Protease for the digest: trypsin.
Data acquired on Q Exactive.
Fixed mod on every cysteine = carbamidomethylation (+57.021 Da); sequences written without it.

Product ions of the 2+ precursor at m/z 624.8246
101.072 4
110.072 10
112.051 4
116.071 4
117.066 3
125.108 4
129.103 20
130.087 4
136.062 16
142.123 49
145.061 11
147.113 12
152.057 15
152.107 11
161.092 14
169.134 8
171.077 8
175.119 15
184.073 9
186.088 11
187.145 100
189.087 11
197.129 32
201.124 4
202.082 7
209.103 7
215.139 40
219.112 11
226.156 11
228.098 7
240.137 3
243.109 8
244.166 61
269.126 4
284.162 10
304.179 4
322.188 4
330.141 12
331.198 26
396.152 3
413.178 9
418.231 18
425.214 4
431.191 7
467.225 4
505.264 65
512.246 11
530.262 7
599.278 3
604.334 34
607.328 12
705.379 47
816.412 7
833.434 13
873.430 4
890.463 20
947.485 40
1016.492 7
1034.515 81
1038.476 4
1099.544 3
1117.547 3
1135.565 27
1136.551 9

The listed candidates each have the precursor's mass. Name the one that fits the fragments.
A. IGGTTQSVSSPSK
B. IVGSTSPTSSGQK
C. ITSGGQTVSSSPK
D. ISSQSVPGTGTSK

ITSGGQTVSSSPK, choice C.

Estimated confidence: very strong, 99%
Matched peaks: 101.072 [imm(Q)] | 117.066 [SG-CO internal] | 129.103 [y1-H2O] | 130.087 [y1-NH3] | 145.061 [SG internal] | 147.113 [y1] | 161.092 [TS-CO internal] | 171.077 [TS-H2O internal] | 184.073 [SGG-H2O internal] | 186.088 [GQ internal] | 187.145 [a2] | 189.087 [TS internal] | 197.129 [b2-H2O] | 201.124 [TV internal] | 202.082 [SGG internal] | 215.139 [b2] | 226.156 [y2-H2O] | 243.109 [GGQ internal] | 244.166 [y2] | 284.162 [b3-H2O] | 330.141 [SGGQ internal] | 331.198 [y3] | 418.231 [y4] | 505.264 [y5] | 604.334 [y6] | 705.379 [y7] | 816.412 [y8-NH3] | 833.434 [y8] | 873.430 [y9-NH3] | 890.463 [y9] | 947.485 [y10] | 1016.492 [y11-H2O] | 1034.515 [y11] | 1117.547 [y12-H2O] | 1135.565 [y12]